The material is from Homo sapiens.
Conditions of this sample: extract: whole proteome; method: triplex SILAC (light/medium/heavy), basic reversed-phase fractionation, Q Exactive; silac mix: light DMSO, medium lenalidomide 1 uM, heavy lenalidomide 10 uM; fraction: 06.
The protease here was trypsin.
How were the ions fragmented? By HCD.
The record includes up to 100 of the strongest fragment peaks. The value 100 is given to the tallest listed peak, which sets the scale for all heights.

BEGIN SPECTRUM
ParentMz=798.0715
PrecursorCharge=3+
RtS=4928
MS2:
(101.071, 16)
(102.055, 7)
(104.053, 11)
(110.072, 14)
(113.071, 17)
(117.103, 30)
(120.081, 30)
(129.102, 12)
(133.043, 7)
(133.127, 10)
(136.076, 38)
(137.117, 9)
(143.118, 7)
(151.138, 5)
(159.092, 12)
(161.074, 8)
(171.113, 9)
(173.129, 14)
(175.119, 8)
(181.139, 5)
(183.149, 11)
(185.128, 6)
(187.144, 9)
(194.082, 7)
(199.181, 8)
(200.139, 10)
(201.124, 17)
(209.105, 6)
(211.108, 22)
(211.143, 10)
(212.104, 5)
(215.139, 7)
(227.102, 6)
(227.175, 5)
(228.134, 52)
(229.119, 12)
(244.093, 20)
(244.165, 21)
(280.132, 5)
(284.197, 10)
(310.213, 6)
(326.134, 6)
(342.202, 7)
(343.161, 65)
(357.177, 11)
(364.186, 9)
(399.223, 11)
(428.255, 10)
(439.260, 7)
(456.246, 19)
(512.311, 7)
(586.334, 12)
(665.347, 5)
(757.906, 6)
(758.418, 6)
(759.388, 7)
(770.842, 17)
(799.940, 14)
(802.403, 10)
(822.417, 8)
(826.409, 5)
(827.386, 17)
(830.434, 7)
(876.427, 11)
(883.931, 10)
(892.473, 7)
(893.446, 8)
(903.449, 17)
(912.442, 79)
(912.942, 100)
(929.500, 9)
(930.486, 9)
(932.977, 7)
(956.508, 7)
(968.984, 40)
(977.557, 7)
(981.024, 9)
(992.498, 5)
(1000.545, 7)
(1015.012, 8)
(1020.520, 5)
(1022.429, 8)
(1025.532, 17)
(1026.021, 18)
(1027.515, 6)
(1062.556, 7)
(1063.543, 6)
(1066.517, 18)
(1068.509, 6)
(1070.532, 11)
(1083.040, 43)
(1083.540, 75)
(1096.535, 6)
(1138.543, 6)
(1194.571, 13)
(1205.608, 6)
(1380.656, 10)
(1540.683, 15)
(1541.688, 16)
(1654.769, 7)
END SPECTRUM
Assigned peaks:
244.165 → y2
586.334 → y5
802.403 → y7
903.449 → y8
1066.517 → y9
1194.571 → y10
1380.656 → y11
1540.683 → y12
770.842 → y12^2
827.386 → y13^2
883.931 → y14^2
912.442 → y15^2
968.984 → y16^2
1025.532 → y17^2
1083.040 → y18^2
228.134 → b2
343.161 → b3
456.246 → b4
129.102 → y1-H2O
1138.543 → y19-NH3^2
211.108 → b2-NH3
326.134 → b3-NH3
200.139 → a2
284.197 → internal LIG
342.202 → internal DLI
357.177 → internal QDL
399.223 → internal DLIG
101.071 → imm Q
102.055 → imm E
133.043 → imm C(cam)
136.076 → imm Y
159.092 → imm W
912.942 → y15^2+i
1083.540 → y18^2+i
1541.688 → y12+i
Hits:
* VQDLIGLIC[Carbamidomethyl]WQYTSEGREPK | 99%
PTMs: carbamidomethylation on C9 | Explained intensity: 59% | From protein: Target of rapamycin complex 2 subunit MAPKAP1 (MAPKAP1, Q9BPZ7) | Organism: Homo sapiens | Residues whose order the peaks leave open: V1-Q2, S14-E15, G16-E18, P19-K20